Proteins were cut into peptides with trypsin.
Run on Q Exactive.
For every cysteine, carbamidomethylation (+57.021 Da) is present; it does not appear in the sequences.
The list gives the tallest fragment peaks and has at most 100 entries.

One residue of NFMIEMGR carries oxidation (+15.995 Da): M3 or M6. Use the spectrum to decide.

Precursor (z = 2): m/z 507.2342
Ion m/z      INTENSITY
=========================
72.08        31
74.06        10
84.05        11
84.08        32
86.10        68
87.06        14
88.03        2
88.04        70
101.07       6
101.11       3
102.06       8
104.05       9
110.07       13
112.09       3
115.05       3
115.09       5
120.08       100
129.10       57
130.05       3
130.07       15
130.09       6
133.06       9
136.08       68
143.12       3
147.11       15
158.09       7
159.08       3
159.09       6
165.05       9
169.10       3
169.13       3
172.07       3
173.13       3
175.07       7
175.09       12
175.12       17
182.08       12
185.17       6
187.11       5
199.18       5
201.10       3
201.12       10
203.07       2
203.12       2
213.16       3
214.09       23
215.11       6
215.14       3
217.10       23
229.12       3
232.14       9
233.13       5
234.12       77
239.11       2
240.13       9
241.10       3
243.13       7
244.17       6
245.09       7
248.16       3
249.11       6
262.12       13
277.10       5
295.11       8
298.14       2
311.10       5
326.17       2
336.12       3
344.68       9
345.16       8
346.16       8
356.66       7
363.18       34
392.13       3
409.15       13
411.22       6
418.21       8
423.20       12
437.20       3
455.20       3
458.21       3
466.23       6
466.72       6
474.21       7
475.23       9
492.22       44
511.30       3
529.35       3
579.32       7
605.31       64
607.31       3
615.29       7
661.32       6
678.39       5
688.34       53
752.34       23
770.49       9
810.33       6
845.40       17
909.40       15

The modified residue is M3: NFM[+15.9949]IEMGR. The observation of y3+ at 363.18, y4+ at 492.22 and y5+ at 605.31 is consistent with M3 and inconsistent with M6.

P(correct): 99%
Fragment ions:
175.12,y1+ +R
232.14,y2+ +G
363.18,y3+ +M
492.22,y4+ +E
605.31,y5+ +I
752.34,y6+ +M[+15.9949]
262.12,b2+ +NF
409.15,b3+ +M[+15.9949]
158.09,y1-NH3+
215.11,y2-NH3+
346.16,y3-NH3+
474.21,y4-H2O+
688.34,y6-CH4SO+
245.09,b2-NH3+
345.16,b3-CH4SO+
392.13,b3-NH3+
87.06,a1+
234.12,a2+
475.23,parent-CH4SO++
84.05,imm E-H2O
86.10,imm L/I
102.06,imm E
104.05,imm M
112.09,imm R-NH3
120.08,imm F